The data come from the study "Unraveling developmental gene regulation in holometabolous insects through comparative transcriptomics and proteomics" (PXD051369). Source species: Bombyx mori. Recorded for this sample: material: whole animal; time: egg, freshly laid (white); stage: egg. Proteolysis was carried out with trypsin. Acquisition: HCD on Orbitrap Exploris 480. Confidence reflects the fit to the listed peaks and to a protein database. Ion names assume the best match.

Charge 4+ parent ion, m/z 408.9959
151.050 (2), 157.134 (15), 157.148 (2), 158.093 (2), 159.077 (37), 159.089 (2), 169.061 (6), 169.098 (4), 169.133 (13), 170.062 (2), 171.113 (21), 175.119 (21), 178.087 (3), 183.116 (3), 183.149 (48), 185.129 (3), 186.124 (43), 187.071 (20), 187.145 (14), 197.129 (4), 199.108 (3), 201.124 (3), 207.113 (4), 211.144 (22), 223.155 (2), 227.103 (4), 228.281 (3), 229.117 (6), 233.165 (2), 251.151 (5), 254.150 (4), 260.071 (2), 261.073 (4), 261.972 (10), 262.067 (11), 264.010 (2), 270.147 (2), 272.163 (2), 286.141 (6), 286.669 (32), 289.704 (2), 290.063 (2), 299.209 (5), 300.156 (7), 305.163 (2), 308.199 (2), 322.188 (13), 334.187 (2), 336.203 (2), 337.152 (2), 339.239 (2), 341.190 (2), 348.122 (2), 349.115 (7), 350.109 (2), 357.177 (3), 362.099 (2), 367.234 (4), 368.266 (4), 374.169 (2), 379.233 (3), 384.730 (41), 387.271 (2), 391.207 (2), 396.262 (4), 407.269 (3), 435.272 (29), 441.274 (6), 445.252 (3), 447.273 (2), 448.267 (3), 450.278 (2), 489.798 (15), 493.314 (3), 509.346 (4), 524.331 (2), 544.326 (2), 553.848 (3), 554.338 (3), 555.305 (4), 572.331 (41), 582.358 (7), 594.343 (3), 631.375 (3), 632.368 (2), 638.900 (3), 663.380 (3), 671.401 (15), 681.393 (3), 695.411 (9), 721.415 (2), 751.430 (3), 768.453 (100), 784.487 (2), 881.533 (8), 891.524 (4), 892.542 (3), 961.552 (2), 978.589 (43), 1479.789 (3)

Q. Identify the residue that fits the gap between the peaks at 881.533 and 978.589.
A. The spacing comes out at 97.056. That corresponds to proline (P), residue mass 97.053.

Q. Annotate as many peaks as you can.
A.
157.13	internal-AI-CO
158.09	y1-NH3
159.08	internal-DA-CO
169.13	internal-PV-CO
171.11	b2
175.12	y1
183.15	internal-PL-CO
185.13	internal-AI
186.12	internal-GK
187.07	internal-DA
197.13	internal-PV
201.12	internal-LD-CO
211.14	internal-PL
223.16	internal-HL-CO
229.12	internal-LD
251.15	internal-HL
286.14	b3
286.67	y4²⁺
299.21	internal-IGK
300.16	internal-LDA
305.16	y2-NH3
308.20	internal-PLP
322.19	y2
334.19	internal-PVH
336.20	y5²⁺
339.24	internal-KPL
357.18	b4
384.73	y6²⁺
396.26	internal-IGKP
407.27	internal-PLPV
435.27	y3
441.27	y7²⁺
447.27	internal-LPVH
489.80	y8²⁺
544.33	internal-PLPVH
553.85	y9²⁺
555.31	y4-NH3
572.33	y4
582.36	y10²⁺
594.34	internal-PVHLF
638.90	y11²⁺
671.40	y5
721.42	b14-NH3²⁺
751.43	y6-NH3
768.45	y6
881.53	y7
978.59	y8

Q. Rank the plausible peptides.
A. GLDAIGKPLPVHLFR (confident, 99%)